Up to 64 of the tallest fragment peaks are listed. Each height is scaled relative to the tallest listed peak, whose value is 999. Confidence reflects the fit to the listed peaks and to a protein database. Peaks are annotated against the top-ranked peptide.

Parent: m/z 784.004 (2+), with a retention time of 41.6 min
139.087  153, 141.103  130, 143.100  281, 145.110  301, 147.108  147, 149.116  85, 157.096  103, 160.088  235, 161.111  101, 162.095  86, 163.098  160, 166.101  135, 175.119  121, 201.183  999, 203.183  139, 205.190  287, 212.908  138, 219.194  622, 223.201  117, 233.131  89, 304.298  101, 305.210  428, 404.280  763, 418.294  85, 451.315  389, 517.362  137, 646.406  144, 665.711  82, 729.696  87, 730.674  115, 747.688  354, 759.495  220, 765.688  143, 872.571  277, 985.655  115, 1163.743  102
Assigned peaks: y1 +K[iTRAQ8plex] at 451.32, y7 at 1163.74, b1 +[iTRAQ8plex]-V at 404.28, b2 +L at 517.36, b3 +E at 646.41, b4 +I at 759.50, b5 +L at 872.57, b6 +L at 985.66, intact tag at 305.21
ID: [iTRAQ8plex]-VLEILLMK[iTRAQ8plex]
Probability: 99%
PTMs: an iTRAQ 8-plex tag on the N-terminus and an iTRAQ 8-plex tag on K8 | Calculated mass: 1566.0040 Da | Bonds covered: 7 of 7 | Stretches of unproven order: none

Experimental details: Sampled organism(s): Acanthochromis polyacanthus. Recorded for this sample: material: whole brain; time: juvenile, 5 weeks old; extract: protein, tryptic peptides, SCX fractionated; mixed channels: control and elevated CO2 (short-term, long-term, inter-generational) for sensitive and tolerant parental phenotypes. The protease here was trypsin. Tandem mass spectra were obtained on Q Exactive HF.